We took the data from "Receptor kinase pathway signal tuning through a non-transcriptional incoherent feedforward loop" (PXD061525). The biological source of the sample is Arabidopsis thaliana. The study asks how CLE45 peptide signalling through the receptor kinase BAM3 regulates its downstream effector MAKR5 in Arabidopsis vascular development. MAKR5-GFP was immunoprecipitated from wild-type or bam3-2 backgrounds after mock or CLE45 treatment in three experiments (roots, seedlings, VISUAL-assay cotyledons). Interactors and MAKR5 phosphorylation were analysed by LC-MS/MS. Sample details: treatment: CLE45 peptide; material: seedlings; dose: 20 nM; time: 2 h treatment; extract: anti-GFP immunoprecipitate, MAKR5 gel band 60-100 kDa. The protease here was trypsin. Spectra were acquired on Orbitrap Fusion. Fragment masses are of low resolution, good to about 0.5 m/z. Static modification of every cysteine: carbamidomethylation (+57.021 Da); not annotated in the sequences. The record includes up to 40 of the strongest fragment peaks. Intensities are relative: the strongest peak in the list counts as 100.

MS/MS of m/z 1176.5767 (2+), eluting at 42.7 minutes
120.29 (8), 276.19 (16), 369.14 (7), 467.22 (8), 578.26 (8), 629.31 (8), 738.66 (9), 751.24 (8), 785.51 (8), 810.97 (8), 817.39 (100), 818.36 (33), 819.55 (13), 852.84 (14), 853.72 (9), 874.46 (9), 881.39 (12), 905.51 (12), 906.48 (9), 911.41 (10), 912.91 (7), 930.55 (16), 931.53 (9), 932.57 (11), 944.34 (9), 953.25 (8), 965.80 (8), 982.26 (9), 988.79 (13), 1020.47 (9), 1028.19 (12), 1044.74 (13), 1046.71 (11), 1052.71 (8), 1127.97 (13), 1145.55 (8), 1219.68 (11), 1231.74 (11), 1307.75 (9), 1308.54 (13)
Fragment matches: 817.39 y8, 930.55 y9 +L, 1231.74 y12 +STL, 818.36 y8 M+1, 931.53 y9 M+1
Candidate peptides:
* SSGIEPNATTYSTLLPGLCDAGK, weak, 60%
* none of these, weak, 40%